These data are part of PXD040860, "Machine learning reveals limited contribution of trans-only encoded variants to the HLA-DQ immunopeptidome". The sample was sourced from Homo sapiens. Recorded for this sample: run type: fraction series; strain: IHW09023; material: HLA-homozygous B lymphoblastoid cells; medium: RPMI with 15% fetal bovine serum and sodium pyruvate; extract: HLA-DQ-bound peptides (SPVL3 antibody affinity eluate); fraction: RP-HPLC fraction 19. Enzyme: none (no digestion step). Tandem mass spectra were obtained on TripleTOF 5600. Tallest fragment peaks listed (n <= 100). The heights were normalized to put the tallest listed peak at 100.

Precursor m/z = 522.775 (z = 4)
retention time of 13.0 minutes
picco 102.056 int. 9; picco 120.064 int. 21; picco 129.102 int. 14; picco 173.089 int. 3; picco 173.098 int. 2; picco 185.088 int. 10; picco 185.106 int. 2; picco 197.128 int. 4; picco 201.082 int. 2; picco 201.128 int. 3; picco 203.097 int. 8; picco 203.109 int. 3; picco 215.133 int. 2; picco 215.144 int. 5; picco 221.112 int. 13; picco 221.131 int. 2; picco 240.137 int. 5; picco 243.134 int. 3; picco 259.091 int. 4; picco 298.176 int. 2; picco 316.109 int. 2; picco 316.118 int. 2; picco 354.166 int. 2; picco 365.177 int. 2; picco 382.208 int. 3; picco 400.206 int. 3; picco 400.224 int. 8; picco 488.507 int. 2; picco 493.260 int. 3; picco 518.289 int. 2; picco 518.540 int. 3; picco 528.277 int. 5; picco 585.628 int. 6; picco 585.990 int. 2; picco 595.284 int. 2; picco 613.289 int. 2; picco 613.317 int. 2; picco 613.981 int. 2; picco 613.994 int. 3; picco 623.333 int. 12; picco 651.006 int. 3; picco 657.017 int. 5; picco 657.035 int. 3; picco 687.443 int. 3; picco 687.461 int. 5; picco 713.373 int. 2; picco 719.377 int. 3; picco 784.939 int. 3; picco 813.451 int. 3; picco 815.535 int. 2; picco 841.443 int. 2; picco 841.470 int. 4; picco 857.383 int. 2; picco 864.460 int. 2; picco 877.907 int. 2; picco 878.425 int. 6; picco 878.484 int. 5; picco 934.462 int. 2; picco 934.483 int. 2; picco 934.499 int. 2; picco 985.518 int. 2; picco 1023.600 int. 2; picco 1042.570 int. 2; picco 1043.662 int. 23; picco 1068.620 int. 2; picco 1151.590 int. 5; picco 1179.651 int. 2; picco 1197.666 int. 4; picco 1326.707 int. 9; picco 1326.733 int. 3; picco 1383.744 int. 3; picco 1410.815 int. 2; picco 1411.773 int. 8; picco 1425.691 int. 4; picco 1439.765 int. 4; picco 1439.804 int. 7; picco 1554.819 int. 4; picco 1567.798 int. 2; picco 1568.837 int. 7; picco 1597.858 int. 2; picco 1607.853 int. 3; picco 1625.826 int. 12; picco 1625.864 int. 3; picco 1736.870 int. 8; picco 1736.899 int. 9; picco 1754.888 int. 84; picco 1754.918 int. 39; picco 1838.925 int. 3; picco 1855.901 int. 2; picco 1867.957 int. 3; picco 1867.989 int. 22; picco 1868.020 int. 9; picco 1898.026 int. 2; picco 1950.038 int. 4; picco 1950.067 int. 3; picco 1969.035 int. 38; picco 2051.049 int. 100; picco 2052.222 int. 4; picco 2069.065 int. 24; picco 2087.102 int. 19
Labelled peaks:
* 120.064 = y1
* 221.112 = y2
* 201.082 = b2
* 400.224 = b4
* 528.277 = b5
* 713.373 = b7
* 841.443 = b8
* 1068.620 = b10
* 1197.666 = b11
* 1326.707 = b12
* 1439.804 = b13
* 1568.837 = b14
* 784.939 = b14++
* 1625.864 = b15
* 813.451 = b15++
* 1754.888 = b16
* 585.628 = b16+++
* 1867.989 = b17
* 934.499 = b17++
* 623.333 = b17+++
* 1969.035 = b18
* 657.017 = b18+++
* 102.056 = y1-H2O
* 203.097 = y2-H2O
* 382.208 = b4-H2O
* 1179.651 = b11-H2O
* 1607.853 = b15-H2O
* 1736.870 = b16-H2O
* 173.089 = a2
* 1597.858 = a15
* 518.289 = parent-H2O++++
* 518.540 = parent-NH3++++
* 197.128 = int. IT-H2O
* 215.144 = int. IT
* 243.134 = int. EL
* 259.091 = int. EE
* 316.118 = int. EGE
Peptide call: AEKAQGQKKVEELEGEITT, almost certain, 99%
Protein: Bone marrow stromal antigen 2 (BST2, Q10589)
Measured neutral mass: 2087.071 Da
Order taken from the database: A1-E2, K3-A4, G6-Q7, K9-V10